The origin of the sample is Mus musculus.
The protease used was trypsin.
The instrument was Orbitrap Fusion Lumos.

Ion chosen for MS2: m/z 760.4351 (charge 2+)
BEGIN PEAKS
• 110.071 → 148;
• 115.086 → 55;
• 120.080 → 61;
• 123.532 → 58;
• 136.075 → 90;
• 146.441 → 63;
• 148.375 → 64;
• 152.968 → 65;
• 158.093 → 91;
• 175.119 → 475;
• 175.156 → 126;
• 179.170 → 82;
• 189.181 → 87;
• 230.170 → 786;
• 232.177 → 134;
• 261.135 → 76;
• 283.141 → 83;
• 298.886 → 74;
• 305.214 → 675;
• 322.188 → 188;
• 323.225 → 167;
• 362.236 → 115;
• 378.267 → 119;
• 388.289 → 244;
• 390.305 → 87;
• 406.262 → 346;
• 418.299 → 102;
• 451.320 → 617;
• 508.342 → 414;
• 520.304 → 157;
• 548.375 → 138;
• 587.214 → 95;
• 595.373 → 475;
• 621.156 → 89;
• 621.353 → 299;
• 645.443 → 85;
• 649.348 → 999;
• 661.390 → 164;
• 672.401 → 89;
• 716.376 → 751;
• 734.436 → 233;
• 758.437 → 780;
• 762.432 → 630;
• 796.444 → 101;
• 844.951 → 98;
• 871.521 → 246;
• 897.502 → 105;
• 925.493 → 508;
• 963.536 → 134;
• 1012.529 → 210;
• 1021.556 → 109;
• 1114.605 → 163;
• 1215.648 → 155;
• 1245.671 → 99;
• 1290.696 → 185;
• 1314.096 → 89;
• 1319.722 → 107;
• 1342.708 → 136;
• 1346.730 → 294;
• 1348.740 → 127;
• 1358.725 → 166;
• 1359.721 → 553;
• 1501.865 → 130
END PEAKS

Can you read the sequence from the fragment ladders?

The precursor, m/z 760.4351 with charge state 2+, has neutral mass 1518.856 Da.

The y series goes from the C-terminus, and its starting value is water plus a proton (19.018):
y1 451.320: +432.302 = K(+304.21)
y2 508.342: +57.022 = G
y3 595.373: +87.031 = S
y4 758.437: +163.064 = Y
y5 871.521: +113.084 = L/I
y7 1114.605: +243.084 = tentatively D + Q, or E + N, or G + W, order unknown
Between the last y ion and the whole peptide (MH+): 405.26 = T with the terminal +304.21

Here is the b series, read from the N-terminus and starting from a proton (1.007):
b1 406.262: +405.255 = T with the terminal +304.21
b2 520.304: +114.042 = N
b3 649.348: +129.044 = E
b4 762.432: +113.084 = L/I
b5 925.493: +163.061 = Y
b6 1012.529: +87.036 = S
From the last b ion up to MH+ less water: 489.32 = tentatively G + K(+304.21), order unknown

Result: [TMTpro]-TNEIYSGK[TMTpro], 1518.854 Da (calculated). The masses do not tell L from I, so that choice is not read from the ladders.

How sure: confident
Ions assigned: 136.075 (Imm-Y) | 305.214 (intact tag) | 378.267 (a1+) | 406.262 (b1+) | 451.320 (y1+) | 508.342 (y2+) | 520.304 (b2+) | 595.373 (y3+) | 621.353 (a3+) | 649.348 (b3+) | 734.436 (a4+) | 758.437 (y4+) | 762.432 (b4+) | 871.521 (y5+) | 897.502 (a5+) | 925.493 (b5+) | 1012.529 (b6+) | 1114.605 (y7+)